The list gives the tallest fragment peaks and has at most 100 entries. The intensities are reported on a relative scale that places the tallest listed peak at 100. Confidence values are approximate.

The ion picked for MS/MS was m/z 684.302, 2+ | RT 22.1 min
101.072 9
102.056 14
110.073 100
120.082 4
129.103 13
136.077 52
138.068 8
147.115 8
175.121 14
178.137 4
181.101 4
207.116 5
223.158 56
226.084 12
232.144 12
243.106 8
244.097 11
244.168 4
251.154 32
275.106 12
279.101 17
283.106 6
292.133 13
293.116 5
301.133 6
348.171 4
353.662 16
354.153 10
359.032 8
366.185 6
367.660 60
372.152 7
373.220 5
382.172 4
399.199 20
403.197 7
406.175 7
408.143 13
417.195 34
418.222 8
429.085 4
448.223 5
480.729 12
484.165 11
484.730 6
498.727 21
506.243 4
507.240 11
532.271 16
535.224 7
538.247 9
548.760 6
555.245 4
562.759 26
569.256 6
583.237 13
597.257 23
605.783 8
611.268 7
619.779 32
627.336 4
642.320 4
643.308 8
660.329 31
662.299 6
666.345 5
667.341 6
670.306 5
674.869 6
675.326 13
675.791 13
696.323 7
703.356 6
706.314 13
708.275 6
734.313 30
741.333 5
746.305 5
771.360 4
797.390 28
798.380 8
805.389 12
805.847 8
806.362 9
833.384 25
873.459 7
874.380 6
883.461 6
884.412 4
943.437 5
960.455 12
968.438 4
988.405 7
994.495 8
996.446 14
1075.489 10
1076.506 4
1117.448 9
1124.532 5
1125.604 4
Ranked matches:
  [Acetyl]-SYDYHQNWGR 99%
PTMs: acetylation on the N-terminus; Elemental formula: C61H78N18O19; Intensity explained: 36%; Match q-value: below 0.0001; Protein match: ATP-dependent DNA/RNA helicase DHX36 (DHX36, Q9H2U1); Protein positions: 2-11; Species: Homo sapiens; Measured neutral mass: 1366.589 Da; Order taken from the database: none
Fragment annotation:
- imm(H), 110.073
- imm(Y), 136.077
- y_9^2+, 619.779
- y_5, 660.329
- y_6, 797.390
- y_6^2+, 399.199
- y_4, 532.271
- a_1, 102.056
- y_1, 175.121
- precursor-17^2+, 675.791
- b_3, 408.143
- y_2, 232.144
- y_7^2+, 480.729
- y_7, 960.455
- b_2-18, 275.106
- y_8, 1075.489
- imm(Q), 101.072
- y_8^2+, 538.247
- y_5-17, 643.308
- y_3, 418.222
- y_9-17^2+, 611.268
- b_5, 708.275
- b_2, 293.116
- y_7-17, 943.437

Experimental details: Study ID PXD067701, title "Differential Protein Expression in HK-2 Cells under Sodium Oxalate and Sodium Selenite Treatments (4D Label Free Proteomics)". Sample: Homo sapiens. The protein sample was treated with trypsin for digestion. The mass spectrometer used was Q Exactive, with HCD as the fragmentation method.